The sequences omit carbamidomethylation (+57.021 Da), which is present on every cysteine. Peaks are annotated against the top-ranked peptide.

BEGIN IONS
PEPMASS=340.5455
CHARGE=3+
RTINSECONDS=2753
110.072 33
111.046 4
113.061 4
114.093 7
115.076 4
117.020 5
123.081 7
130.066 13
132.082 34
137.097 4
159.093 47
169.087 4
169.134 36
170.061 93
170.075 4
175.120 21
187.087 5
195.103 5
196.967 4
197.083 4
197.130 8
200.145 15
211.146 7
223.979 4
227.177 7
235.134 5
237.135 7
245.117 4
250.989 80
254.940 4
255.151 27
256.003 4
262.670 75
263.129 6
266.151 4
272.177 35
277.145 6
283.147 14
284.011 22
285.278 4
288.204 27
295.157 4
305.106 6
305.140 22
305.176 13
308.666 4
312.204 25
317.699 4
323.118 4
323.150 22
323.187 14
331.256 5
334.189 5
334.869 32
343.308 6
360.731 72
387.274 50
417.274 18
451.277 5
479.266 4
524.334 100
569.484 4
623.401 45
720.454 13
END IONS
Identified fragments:
  175.12 y1
  288.20 y2
  387.27 y3
  524.33 y4
  262.67 y4++
  623.40 y5
  312.20 y5++
  720.45 y6
  360.73 y6++
  417.27 y7++
  272.18 a2
  334.87 prec-NH3+++
  169.13 PV-CO internal
  197.13 PV internal
  211.15 LP internal
  237.14 VH internal
  334.19 PVH internal
  110.07 immonium H
  159.09 immonium W
Candidate sequences:
#1 WLPVHVLR | 99%
Error: +6.9 ppm; Matched intensity: 56%; Cleavages seen: 7 of 7; Organism: Homo sapiens

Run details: Material from Homo sapiens was analysed. The digest was prepared with trypsin. The experiment used HCD for fragmentation.